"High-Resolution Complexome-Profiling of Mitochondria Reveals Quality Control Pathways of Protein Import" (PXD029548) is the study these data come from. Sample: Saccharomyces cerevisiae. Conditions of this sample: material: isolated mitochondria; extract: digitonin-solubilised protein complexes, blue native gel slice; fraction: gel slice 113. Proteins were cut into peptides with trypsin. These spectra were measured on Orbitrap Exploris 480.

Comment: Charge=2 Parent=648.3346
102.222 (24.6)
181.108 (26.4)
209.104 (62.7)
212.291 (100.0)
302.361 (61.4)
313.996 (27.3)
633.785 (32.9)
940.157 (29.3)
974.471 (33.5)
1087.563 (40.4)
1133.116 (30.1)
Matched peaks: no assignments
Plausible peptides: no confident match